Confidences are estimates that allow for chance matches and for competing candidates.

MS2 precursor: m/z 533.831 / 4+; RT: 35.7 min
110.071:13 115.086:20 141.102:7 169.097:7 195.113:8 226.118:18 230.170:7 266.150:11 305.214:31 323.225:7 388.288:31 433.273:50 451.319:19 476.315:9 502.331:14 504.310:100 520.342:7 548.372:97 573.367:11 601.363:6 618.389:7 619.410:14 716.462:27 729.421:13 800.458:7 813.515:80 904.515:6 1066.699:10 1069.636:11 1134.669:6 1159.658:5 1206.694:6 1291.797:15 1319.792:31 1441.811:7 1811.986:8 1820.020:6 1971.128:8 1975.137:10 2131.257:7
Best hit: [TMTpro]-QAPQASK[TMTpro]PPAPK[TMTpro] [near certain, 99%]
Modified residues: a TMTpro tag on the N-terminus, a TMTpro tag on K7 and a TMTpro tag on K12
Elemental formula: C78[13C]21H165N19[15N]6O25
Cleavages seen: 10 of 11
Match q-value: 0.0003
Source protein: Oxidation resistance protein 1 (Oxr1, A0A8I6A1T7)
Matched peaks: {"AP-CO internal": 141.10, "AP internal": 169.10, "PP internal": 195.11, "PQ internal": 226.12, "PPA internal": 266.15, "intact tag": 305.21, "b1": 433.27, "y1": 451.32, "a2": 476.32, "SK[TMTpro]-H2O internal": 502.33, "b2": 504.31, "SK[TMTpro] internal": 520.34, "y2": 548.37, "a3": 573.37, "b3": 601.36, "y3": 619.41, "y4": 716.46, "b4": 729.42, "b5": 800.46, "y5": 813.52, "a7": 1291.80, "b7": 1319.79}

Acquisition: The biological material was derived from Rattus norvegicus. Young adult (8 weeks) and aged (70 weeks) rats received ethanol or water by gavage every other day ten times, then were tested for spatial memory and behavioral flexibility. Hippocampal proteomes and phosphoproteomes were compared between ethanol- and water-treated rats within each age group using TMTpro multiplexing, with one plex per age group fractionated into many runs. Experimental condition: material: hippocampus; time: aged (70 weeks old at start); tmt mix: ethanol gavage and water gavage rats; fraction: 13. Digested with trypsin. Instrument | Q Exactive HF.